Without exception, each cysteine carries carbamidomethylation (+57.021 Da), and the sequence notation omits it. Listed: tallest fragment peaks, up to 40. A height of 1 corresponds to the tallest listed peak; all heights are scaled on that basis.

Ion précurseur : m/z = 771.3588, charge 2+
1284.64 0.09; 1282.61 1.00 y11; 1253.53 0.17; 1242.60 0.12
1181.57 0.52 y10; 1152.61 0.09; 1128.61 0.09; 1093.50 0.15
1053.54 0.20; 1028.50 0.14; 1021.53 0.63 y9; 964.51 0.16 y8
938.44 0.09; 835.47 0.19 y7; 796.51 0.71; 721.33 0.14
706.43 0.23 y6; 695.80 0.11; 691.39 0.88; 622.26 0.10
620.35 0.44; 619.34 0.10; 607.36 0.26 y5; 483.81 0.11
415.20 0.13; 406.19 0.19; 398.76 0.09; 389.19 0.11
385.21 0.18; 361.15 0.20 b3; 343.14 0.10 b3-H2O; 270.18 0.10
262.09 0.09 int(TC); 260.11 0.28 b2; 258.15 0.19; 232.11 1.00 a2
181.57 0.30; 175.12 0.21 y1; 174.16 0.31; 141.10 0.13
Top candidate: CVTCGEEVGYVIR (0.99)
Error: +1.1 ppm
Matched intensity: 47%
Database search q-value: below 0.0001
From protein: Putative ATP-dependent RNA helicase YLR419W (YLR419W, Q06698)
Protein's organism: Saccharomyces cerevisiae
Observed mass: 1540.703 Da
Order not shown by the fragments: C1-V2, G9-I12

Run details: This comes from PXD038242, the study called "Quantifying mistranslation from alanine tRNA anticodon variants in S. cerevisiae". Sample source (organism): Saccharomyces cerevisiae. Recorded for this sample: material: cells; medium: medium lacking leucine and uracil. Digestion was done with trypsin. The fragmentation method was HCD, and the measurements were made on Orbitrap Eclipse.